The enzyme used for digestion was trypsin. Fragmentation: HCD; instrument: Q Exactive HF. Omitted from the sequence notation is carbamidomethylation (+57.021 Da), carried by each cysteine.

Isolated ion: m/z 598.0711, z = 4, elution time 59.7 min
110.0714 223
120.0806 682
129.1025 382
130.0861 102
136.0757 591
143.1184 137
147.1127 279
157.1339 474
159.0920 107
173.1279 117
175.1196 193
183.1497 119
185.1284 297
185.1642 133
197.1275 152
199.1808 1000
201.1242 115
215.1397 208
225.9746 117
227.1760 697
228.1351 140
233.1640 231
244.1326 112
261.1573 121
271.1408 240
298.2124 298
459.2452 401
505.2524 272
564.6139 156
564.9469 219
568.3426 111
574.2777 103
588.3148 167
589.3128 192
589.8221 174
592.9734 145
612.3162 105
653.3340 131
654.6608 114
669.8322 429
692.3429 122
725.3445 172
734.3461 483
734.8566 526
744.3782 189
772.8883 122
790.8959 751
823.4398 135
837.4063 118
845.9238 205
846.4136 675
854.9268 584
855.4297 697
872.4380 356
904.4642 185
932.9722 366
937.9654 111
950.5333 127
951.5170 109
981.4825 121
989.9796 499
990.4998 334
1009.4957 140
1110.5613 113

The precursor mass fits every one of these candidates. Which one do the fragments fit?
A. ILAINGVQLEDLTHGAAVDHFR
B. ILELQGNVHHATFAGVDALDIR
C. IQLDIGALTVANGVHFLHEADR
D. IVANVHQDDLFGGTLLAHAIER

ILAINGVQLEDLTHGAAVDHFR, labeled A. Matches (b and y ions) = 19 for A, 3 for B, 2 for C and 2 for D.

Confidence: high, 99%
Ions assigned:
| m/z | ion |
|---|---|
| 199.1808 | a2 |
| 790.8959 | y14^2 |
| 227.1760 | b2 |
| 855.4297 | y15^2 iso1 |
| 120.0806 | immonium F |
| 846.4136 | y15-NH3^2 |
| 854.9268 | y15^2 |
| 989.9796 | y18^2 |
| 734.3461 | y13^2 |
| 157.1339 | int LA-CO |
| 669.8322 | y12^2 |
| 459.2452 | y3 |
| 932.9722 | y17^2 |
| 872.4380 | y8 |
| 298.2124 | b3 |
| 185.1284 | int LA |
| 505.2524 | y9^2 |
| 271.1408 | int NGV |
| 110.0714 | immonium H |
| 215.1397 | int LT |
| 845.9238 | y15-H2O^2 |
| 175.1196 | y1 |
| 744.3782 | y6 |
| 904.4642 | y16^2 |
| 725.3445 | y13-H2O^2 |
| 197.1275 | int LT-H2O |
| 1009.4957 | y9 |
| 228.1351 | int IN |
| 823.4398 | b16^2 |
| 981.4825 | y18-NH3^2 |
| 1110.5613 | y10 |
| 612.3162 | y11^2 |
| 574.2777 | y4 |